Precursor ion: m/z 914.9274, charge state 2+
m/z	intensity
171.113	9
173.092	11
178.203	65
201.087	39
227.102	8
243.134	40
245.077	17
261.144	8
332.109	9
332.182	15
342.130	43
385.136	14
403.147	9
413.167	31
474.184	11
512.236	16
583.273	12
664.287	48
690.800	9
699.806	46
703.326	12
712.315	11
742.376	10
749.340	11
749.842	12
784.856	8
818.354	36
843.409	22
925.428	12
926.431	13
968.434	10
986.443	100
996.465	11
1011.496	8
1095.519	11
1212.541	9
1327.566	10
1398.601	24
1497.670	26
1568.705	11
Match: DESAAKTDPAPEDAVAEL
Match probability: 0.99
Elemental formula: C76H121N19O33
Intensity explained: 84%
Backbone bonds with an ion: 12 of 17
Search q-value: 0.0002
Observed mass: 1827.840 Da
Residues whose order the peaks leave open: D1-E2, K6-T7, P9-A10, P11-E12, E17-L18
Marked peaks: 171.113: int(AV) | 173.092: int(AE-CO) | 201.087: int(AE) | 227.102: int(PE) | 243.134: y2-H2O | 245.077: b2 | 261.144: y2 | 332.109: b3 | 332.182: y3 | 342.130: int(PED) | 385.136: b4-H2O | 403.147: b4 | 413.167: int(APED) | 474.184: b5 | 512.236: int(PEDAV) | 583.273: int(PEDAVA) | 664.287: b13²⁺ | 690.800: b14-H2O²⁺ | 699.806: b14²⁺ | 703.326: b7 | 749.340: b15²⁺ | 749.842: b15²⁺ isotope | 784.856: b16²⁺ | 818.354: b8 | 843.409: y8 | 968.434: b10-H2O | 986.443: b10 | 1011.496: y10 | 1212.541: b12 | 1327.566: b13 | 1398.601: b14 | 1497.670: b15 | 1568.705: b16

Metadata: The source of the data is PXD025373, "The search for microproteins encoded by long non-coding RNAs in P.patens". This one is from Physcomitrium patens. Recorded for this sample: material: gametophore; extract: endogenous peptides. Take into account that no protease digestion was applied to these peptides. Instrument = Q Exactive HF; fragmentation = HCD.